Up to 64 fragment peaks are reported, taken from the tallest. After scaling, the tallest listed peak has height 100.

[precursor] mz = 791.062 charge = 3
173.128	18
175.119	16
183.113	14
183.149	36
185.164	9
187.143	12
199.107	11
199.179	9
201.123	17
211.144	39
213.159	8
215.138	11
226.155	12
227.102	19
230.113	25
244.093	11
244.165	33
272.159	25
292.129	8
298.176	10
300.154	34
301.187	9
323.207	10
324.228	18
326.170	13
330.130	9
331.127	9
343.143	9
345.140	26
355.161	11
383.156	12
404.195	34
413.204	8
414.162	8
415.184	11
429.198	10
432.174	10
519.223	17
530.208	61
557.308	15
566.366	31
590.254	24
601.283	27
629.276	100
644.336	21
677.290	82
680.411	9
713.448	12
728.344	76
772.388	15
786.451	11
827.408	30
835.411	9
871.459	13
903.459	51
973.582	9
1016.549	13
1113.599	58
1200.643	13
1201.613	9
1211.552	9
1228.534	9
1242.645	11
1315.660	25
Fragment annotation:
244.165	y2 +PK
404.195	y3 +C[+57.0215]
519.223	y4 +D
590.254	y5 +A
677.290	y6 +S
903.459	y8 +IL
1016.549	y9 +L
1113.599	y10 +P
557.308	y10^2+
1315.660	y12 +DS
300.154	b2 +[+57.0215]-IE
415.184	b3 +D
530.208	b4 +D
629.276	b5 +V
728.344	b6 +V
827.408	b7 +V
226.155	y2-18
272.159	a2
601.283	a5
173.128	VT-28 internal
183.113	VT-18 internal
183.149	PL-28 internal
201.123	VT internal
211.144	PL internal
230.113	TQ internal
244.093	QD internal
298.176	SPL internal
324.228	PLI internal
330.130	DDV internal
331.127	QDS internal
345.140	TQD internal
413.204	DSPL internal
429.198	DDVV internal
432.174	TQDS internal
Ranking: {"[+57.0215]-IEDDVVVTQDSPLILSADC[+57.0215]PK": "likely"}

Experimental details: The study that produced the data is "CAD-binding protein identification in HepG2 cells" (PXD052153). The specimen is from Homo sapiens. Proteins were proteolysed with trypsin. These are HCD spectra acquired on Q Exactive.